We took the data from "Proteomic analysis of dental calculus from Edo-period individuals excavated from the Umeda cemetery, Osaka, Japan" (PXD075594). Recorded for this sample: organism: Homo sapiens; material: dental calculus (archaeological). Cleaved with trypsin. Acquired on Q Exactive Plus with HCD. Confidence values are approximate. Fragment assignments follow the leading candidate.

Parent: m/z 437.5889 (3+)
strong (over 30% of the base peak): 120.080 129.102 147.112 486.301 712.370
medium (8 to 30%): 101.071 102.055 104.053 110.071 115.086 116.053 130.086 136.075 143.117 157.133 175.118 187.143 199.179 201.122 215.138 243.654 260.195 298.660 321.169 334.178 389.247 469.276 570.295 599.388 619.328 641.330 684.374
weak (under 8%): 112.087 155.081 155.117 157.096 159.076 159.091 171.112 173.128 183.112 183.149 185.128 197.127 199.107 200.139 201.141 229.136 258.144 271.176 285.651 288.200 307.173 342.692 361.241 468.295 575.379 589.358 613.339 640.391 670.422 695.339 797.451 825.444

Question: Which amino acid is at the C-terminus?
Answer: Arginine, written R.

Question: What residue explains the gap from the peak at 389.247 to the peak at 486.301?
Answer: Gap: 97.054 | Match: proline (P) | Residue mass: 97.053

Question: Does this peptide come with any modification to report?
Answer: Modifications to report: none.

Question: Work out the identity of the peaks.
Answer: y1 +R = 175.12, y2 +L = 288.20, y3 +T = 389.25, y4 +P = 486.30, y4^2+ = 243.65, y5 +L = 599.39, y6 +A = 670.42, b5 = 570.30, b5^2+ = 285.65, b6 +A = 641.33, b6^2+ = 321.17, b7 +A = 712.37, b8 +L = 825.44, y2-NH3 = 271.18, y4-H2O = 468.30, y4-NH3 = 469.28, y11-H2O^2+ = 589.36, b7-NH3 = 695.34, a6 = 613.34, a7 = 684.37, immonium Q = 101.07, immonium R-NH3 = 112.09

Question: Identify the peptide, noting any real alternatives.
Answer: DGRIQAALPTLR, 99%

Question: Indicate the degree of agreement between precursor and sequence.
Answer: By calculation the m/z is 437.5895, which means an error of -1.3 ppm.

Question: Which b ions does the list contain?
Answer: b5, b6, b7 and b8.

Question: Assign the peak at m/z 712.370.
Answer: The ion at m/z 712.370 is b7, corresponding to the first 7 residues (DGRIQAA), charge 1+.